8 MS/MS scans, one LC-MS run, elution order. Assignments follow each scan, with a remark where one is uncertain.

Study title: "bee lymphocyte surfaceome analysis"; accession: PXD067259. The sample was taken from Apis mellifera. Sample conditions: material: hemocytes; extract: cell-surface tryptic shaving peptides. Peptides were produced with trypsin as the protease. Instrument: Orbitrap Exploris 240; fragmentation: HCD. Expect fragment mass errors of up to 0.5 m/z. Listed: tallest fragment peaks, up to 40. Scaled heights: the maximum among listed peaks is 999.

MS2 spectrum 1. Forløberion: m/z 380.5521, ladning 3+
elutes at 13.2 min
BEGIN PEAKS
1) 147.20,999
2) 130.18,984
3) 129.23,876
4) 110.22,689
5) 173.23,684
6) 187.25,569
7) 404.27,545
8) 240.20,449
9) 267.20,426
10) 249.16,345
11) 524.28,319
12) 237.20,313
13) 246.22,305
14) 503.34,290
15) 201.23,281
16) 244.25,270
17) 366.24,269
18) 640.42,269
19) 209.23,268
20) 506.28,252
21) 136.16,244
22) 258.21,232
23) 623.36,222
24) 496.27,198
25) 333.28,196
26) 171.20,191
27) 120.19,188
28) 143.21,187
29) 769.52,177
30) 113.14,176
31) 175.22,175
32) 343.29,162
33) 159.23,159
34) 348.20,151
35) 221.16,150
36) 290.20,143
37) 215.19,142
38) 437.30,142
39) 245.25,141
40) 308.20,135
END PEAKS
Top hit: IGSIEHVASVK
Match confidence: 0.99
Matched intensity: 45%; From protein: Larval-specific very high density lipoprotein precursor (726182, A0A7M6UWP8); Species: Apis mellifera; Neutral mass: 1138.634 Da; Order not fixed by the main ion series: I1-G2
Assigned peaks: 147.20 y1, 129.23 y1-H2O, 110.22 immonium H, 404.27 y4, 240.20 b3-H2O, 246.22 y2, 503.34 y5, 640.42 y6, 258.21 b3, 623.36 y6-NH3, 333.28 y3, 171.20 b2, 143.21 a2, 769.52 y7, 343.29 a4 or y10(3+)

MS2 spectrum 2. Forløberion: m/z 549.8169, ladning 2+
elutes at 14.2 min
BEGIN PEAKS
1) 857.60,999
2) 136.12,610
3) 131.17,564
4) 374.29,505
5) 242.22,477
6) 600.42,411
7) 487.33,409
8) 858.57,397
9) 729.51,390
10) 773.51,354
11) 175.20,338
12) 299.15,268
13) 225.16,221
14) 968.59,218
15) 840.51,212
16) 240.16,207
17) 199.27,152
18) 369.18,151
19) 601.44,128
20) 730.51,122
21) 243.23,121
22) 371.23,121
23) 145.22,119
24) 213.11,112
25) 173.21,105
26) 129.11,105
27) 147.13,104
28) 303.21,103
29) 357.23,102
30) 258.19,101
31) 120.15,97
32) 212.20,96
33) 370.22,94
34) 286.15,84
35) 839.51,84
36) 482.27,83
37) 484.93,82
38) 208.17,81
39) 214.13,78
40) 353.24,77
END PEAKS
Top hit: LQQELIAQR
Match confidence: 0.99
Matched intensity: 59%; From protein: Kinectin isoform X1 (LOC409414, A0A7M7L2R2); Species: Apis mellifera; Neutral mass: 1097.619 Da; Order not fixed by the main ion series: L1-Q2
Assigned peaks: 857.60 y7, 374.29 y3, 242.22 b2, 600.42 y5, 487.33 y4, 858.57 y7 isotope, 729.51 y6, 175.20 y1, 225.16 b2-NH3, 968.59 y8-NH3, 840.51 y7-NH3, 601.44 y5 isotope, 730.51 y6 isotope, 303.21 y2, 357.23 y3-NH3, 286.15 y2-NH3, 839.51 y7-H2O, 482.27 b4-NH3, 353.24 b3-NH3

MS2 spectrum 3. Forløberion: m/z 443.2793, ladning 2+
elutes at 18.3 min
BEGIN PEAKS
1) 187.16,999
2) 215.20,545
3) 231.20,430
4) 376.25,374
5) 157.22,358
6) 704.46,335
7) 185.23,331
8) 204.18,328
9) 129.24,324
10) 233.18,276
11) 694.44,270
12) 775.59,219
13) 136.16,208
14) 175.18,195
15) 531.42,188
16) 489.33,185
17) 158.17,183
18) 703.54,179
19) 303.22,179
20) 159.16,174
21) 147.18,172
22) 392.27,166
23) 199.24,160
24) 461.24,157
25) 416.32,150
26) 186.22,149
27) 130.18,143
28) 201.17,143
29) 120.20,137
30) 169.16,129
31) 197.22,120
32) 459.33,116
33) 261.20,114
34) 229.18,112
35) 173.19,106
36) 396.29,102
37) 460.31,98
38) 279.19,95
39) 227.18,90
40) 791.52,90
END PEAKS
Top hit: KAQVSKPK
Match confidence: 0.40
Lower-ranked matches: another sequence or form - 0.60
Neutral mass: 884.544 Da
Assigned peaks: 129.24 y1-H2O, 147.18 y1, 459.33 y4, 227.18 y2-NH3

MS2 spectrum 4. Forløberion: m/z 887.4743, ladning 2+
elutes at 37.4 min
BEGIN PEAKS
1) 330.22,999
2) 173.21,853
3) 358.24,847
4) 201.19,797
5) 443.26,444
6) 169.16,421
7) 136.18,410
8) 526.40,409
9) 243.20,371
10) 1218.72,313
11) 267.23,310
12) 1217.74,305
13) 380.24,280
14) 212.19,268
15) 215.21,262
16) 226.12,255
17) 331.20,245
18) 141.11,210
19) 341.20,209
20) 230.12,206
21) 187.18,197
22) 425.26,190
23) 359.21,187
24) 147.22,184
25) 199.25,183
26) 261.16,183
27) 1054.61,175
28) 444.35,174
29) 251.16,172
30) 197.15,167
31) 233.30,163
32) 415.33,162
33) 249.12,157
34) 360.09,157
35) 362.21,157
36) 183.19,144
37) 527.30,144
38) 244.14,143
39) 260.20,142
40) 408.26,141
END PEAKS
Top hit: SIELIYDQTAIHEIK isolated at M+1
Match confidence: 0.99
Matched intensity: 50%; From protein: Restin homolog (LOC100576717, A0A7M7GAZ3); Species: Apis mellifera; Neutral mass: 1772.934 Da (M+1 peak); Order not fixed by the main ion series: S1-I2, D7-I11, H12-E13
Assigned peaks: 330.22 b3, 173.21 a2, 201.19 b2, 443.26 b4, 136.18 immonium Y, 526.40 y4, 243.20 y2-NH3, 1217.74 y10, 425.26 b4-H2O, 147.22 y1, 1054.61 y9, 444.35 b4 isotope, 415.33 a4, 183.19 b2-H2O, 527.30 y4 isotope, 260.20 y2

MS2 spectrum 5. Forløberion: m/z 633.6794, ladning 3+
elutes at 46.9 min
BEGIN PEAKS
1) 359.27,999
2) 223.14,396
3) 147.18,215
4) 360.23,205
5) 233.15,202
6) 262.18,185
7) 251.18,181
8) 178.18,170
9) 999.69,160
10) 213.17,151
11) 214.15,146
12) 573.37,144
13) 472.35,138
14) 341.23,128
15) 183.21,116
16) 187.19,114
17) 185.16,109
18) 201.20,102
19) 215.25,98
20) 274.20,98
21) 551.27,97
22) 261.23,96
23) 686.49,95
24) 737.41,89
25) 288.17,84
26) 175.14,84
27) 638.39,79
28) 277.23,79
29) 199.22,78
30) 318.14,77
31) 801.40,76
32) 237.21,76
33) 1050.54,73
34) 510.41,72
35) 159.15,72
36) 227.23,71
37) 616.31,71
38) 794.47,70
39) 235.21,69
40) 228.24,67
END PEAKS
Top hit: YSADLNHVSLLITLPDK
Match confidence: 0.99
Matched intensity: 55%; From protein: Apolipophorins (LOC408961, A0A7M7SQ18); Species: Apis mellifera; Neutral mass: 1898.016 Da; Order not fixed by the main ion series: Y1-S2, A3-H7, S9-L11
Assigned peaks: 359.27 y3, 223.14 a2, 147.18 y1, 360.23 y3 isotope, 233.15 b2-H2O, 262.18 y2, 251.18 b2, 999.69 y9, 573.37 y5, 472.35 y4, 341.23 y3-H2O, 686.49 y6, 801.40 b7

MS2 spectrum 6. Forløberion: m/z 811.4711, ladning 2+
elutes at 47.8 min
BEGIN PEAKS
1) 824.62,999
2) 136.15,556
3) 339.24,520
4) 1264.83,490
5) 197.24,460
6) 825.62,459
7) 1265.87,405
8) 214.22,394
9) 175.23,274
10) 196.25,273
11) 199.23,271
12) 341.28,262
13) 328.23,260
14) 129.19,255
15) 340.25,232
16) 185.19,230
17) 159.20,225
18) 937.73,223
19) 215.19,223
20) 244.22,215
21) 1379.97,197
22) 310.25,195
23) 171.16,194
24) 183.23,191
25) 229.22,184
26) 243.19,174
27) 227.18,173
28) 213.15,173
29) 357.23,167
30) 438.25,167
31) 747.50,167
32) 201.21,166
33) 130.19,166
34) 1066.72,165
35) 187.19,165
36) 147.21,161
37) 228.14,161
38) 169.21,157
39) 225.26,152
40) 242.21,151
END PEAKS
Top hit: QIDPTEIPIQVIVR isolated at M+1
Match confidence: 0.90
Matched intensity: 43%; From protein: Protein mini spindles isoform X1 (LOC409359, A0A7M7R580); Species: Apis mellifera; Neutral mass: 1620.928 Da (M+1 peak); Order not fixed by the main ion series: Q1-I2, P4-T5, P8-V13
Assigned peaks: 824.62 y7, 339.24 b3-H2O, 1264.83 y11, 825.62 y7 isotope, 1265.87 y11 isotope, 214.22 a2, 175.23 y1, 937.73 y8, 1379.97 y12, 357.23 b3, 1066.72 y9, 225.26 b2-NH3, 242.21 b2

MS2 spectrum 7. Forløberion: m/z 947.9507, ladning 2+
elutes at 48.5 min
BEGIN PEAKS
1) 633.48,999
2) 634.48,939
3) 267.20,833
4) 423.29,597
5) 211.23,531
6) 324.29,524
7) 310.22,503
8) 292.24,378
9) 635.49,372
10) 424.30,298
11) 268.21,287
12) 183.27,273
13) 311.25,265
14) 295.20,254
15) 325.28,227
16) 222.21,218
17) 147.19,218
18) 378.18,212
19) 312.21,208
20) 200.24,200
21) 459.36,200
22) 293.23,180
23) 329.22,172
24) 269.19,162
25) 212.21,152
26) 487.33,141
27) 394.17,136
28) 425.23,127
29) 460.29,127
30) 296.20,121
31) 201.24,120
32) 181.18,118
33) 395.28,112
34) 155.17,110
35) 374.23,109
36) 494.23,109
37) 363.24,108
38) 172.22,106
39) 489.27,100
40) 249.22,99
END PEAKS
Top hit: MYQAEFDDYVPLLYK
Match confidence: 0.75
Lower-ranked matches: another sequence or form - 0.25
Neutral mass: 1893.887 Da
Assigned peaks: 633.48 y5, 267.20 a2, 423.29 y3, 310.22 y2, 292.24 y2-H2O, 295.20 b2, 147.19 y1, 494.23 b4

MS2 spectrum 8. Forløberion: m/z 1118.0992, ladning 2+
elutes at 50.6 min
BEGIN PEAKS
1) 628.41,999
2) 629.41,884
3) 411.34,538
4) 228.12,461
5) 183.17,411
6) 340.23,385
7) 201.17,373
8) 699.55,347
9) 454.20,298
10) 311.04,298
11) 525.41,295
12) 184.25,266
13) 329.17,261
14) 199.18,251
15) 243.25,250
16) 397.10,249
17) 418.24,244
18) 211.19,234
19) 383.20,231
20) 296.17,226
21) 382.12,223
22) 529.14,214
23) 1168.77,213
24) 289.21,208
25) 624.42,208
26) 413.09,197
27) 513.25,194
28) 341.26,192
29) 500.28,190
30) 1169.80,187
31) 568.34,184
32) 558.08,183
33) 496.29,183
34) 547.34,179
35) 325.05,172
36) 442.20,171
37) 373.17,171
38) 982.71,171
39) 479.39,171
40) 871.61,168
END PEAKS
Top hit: LISSATAEFFADIGLAPLEAAK
Match confidence: 0.90
Matched intensity: 32%; From protein: Phosphate carrier protein, mitochondrial (PiC, A0A7M7R8K0); Species: Apis mellifera; Neutral mass: 2234.184 Da; Order not fixed by the main ion series: L1-F10, A11-D12, I13-L15, P17-L18, A20-K22
Assigned peaks: 628.41 y6, 201.17 y2-NH3, 699.55 y7, 199.18 a2, 418.24 y4, 383.20 b4-H2O, 296.17 b3-H2O, 1168.77 y12, 289.21 y3, 513.25 y5-H2O, 1169.80 y12 isotope, 982.71 y10